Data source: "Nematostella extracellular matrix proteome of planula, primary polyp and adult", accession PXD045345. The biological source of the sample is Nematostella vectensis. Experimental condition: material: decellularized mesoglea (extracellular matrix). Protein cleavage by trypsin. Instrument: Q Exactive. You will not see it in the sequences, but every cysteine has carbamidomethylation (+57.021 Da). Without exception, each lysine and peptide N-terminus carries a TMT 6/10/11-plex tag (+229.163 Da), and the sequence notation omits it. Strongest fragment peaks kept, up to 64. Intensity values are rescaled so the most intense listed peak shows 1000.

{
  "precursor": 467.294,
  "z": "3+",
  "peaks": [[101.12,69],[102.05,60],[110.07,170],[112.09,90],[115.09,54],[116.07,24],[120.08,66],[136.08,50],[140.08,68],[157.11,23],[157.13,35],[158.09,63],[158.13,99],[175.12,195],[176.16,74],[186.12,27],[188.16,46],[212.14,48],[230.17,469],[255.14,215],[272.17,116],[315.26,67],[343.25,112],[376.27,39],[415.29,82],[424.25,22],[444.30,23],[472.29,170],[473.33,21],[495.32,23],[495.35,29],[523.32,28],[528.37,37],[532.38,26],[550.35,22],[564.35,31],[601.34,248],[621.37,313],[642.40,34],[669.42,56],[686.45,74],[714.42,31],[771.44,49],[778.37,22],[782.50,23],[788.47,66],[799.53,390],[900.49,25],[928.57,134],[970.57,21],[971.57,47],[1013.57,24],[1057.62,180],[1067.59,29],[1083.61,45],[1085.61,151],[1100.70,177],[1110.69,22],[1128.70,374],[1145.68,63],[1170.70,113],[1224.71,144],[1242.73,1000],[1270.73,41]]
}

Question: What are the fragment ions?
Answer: 175.12 is y1 +R | 272.17 is y2 +P | 686.45 is y4 +GK | 799.53 is y5 +L | 928.57 is y6 +E | 1057.62 is y7 +E | 343.25 is b1 +I | 472.29 is b2 +E | 601.34 is b3 +E | 714.42 is b4 +L | 771.44 is b5 +G | 1128.70 is b6 +K | 157.11 is y1-H2O | 158.09 is y1-NH3 | 255.14 is y2-NH3 | 669.42 is y4-NH3 | 782.50 is y5-NH3 | 1110.69 is b6-H2O | 315.26 is a1 | 444.30 is a2 | 1100.70 is a6 | 528.37 is int(LGK) | 102.05 is immonium E | 112.09 is immonium R-NH3 | 230.17 is tag ion

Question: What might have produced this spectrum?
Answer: IEELGKPR
Confidence: confident, 99%

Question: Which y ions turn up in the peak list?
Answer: y1, y2, y4, y5, y6 and y7.

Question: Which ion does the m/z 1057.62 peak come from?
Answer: At m/z 1057.62 the ion is y7, which denotes the last 7 residues (EELGKPR), charge 1+.